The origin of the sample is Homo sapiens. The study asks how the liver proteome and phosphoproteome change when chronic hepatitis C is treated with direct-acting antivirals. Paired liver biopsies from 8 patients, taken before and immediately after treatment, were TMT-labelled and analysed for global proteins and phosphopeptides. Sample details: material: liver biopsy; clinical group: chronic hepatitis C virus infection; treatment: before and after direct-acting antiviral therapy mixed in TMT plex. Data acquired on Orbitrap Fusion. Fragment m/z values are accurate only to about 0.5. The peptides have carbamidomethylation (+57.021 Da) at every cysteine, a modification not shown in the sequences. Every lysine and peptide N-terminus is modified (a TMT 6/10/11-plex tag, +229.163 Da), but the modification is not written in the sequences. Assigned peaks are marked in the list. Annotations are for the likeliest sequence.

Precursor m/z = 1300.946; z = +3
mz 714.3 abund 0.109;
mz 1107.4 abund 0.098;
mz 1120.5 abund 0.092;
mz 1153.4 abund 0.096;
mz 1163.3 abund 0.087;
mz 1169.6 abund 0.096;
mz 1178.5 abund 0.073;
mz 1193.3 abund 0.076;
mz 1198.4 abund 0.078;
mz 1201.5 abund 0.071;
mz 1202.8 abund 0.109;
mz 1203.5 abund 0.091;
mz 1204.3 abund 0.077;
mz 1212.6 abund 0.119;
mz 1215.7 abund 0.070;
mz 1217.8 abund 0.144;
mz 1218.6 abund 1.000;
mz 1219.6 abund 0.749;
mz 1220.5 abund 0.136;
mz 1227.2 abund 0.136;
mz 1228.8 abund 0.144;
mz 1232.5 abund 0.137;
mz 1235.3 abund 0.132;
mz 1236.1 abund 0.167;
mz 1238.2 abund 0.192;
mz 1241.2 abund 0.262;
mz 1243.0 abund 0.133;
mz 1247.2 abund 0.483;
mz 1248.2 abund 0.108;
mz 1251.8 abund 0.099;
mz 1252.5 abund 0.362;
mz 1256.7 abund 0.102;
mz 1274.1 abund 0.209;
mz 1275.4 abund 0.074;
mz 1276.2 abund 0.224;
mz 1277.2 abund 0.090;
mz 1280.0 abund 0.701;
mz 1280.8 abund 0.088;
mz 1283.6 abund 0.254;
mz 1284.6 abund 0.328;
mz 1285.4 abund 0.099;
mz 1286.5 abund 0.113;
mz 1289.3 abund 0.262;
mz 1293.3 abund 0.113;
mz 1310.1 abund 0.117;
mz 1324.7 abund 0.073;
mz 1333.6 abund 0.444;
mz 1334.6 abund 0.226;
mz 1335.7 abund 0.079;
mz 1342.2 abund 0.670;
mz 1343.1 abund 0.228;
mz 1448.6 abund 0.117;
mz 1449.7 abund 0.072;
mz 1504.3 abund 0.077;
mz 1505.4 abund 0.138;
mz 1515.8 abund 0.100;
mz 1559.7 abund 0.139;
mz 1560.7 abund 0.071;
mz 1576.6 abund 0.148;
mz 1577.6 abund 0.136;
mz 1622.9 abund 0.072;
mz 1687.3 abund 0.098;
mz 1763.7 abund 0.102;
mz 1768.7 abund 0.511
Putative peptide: unknown
Neutral mass: 3899.816 Da